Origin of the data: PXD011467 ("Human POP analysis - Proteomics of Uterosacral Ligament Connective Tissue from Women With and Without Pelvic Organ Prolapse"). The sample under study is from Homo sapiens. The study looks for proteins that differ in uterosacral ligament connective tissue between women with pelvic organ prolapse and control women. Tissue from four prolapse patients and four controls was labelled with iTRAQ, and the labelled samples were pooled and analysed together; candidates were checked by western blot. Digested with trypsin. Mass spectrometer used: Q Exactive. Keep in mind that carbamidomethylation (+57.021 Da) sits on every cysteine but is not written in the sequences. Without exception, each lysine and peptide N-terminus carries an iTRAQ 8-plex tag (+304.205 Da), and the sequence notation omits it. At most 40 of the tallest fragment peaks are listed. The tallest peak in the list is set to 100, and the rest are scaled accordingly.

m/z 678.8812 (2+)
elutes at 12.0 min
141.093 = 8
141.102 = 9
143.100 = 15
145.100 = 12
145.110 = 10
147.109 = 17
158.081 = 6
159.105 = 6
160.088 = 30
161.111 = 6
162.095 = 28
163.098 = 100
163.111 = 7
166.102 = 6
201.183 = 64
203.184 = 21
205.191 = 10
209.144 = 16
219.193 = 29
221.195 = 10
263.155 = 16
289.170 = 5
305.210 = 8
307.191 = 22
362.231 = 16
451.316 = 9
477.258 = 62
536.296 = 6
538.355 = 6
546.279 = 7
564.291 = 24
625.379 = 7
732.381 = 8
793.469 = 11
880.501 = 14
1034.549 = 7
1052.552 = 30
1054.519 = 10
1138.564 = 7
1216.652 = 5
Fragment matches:
- y1 +K, 451.32
- y3 +SS, 625.38
- y5 +PA, 793.47
- y6 +S, 880.50
- b1 +G, 362.23
- b2 +D, 477.26
- b3 +S, 564.29
- b5 +PA, 732.38
- b3-H2O, 546.28
- a3, 536.30
- whole tag, 305.21
ID: GDSPASSK (99%)
PTMs: only the fixed ones; Molecular formula: C43[13C]14H97N15[15N]2O20; Calculated monoisotopic mass: 1355.7506 Da; Share of listed intensity explained: 25%; Backbone bonds with an ion: 5 of 7; From protein: Fibronectin (FN1, P02751); Location: 1616-1623; Neutral mass: 1355.748 Da